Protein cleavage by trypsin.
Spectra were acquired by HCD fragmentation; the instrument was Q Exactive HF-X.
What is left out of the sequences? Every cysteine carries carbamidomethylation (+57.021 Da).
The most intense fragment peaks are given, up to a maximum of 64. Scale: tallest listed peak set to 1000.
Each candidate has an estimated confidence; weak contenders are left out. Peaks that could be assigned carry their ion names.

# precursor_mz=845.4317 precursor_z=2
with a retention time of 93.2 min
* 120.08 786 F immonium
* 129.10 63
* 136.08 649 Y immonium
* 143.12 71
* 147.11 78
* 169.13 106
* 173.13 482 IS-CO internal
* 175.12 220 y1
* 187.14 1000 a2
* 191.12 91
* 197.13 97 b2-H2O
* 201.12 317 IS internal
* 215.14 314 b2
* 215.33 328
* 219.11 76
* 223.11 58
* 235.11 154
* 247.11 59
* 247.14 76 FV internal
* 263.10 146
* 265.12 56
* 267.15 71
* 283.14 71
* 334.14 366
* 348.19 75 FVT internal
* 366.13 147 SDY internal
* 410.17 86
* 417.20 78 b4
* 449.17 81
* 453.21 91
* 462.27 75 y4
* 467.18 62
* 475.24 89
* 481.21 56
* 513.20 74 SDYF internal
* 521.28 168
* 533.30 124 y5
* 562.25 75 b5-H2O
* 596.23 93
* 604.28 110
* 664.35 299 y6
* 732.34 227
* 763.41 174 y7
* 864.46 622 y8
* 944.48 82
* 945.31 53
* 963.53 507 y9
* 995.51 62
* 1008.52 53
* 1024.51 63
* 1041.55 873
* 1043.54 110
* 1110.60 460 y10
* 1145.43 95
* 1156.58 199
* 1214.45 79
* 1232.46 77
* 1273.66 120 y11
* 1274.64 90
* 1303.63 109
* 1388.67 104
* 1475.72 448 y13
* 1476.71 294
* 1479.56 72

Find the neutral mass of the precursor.
The m/z less the proton mass (1.00728), all multiplied by 2, is 1688.849 Da.

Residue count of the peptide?
Number of residues: 15.

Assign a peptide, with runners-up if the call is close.
TISDYFVTVMASSLR (high)

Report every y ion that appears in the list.
y1, y4, y5, y6, y7, y8, y9, y10, y11 and y13.

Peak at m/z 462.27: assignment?
It is y4 at m/z 462.27: the last 4 residues (SSLR), charge 1+.